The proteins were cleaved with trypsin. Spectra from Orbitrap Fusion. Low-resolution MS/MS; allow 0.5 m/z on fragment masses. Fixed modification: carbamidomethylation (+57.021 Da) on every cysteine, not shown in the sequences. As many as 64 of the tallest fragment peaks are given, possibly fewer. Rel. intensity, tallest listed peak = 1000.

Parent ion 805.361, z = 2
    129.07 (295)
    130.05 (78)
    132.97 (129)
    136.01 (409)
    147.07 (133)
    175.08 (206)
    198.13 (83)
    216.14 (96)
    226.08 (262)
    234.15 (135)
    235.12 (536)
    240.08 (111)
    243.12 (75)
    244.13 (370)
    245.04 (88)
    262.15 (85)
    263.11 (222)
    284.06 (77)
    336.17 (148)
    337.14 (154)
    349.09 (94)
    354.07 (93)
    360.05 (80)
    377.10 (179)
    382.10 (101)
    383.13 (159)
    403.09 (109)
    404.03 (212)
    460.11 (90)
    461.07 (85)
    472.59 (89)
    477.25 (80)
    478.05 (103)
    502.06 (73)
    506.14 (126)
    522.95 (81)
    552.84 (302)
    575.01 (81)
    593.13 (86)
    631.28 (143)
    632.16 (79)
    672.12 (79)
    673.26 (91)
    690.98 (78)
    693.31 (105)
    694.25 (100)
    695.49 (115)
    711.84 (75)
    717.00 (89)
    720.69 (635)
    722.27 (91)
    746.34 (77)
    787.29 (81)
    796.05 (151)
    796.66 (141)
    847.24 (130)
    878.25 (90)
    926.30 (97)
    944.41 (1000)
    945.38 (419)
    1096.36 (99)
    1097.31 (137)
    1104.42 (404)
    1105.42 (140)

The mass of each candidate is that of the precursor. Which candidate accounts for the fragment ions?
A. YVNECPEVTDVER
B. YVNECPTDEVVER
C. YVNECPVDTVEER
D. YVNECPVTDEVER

Candidate B, YVNECPTDEVVER. In terms of matched b and y ions, the counts are 11 for A, 13 for B, 9 for C and 10 for D.

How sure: 0.99
Labelled peaks:
175.08	y1
235.12	a2
263.11	b2
349.09	a3
360.05	b3-NH3
377.10	b3
403.09	y3
502.06	y4
506.14	b4
552.84	y9++
631.28	y5
746.34	y6
847.24	b7-NH3 or y7
944.41	y8
945.38	y8 isotope
1104.42	y9
1105.42	y9 isotope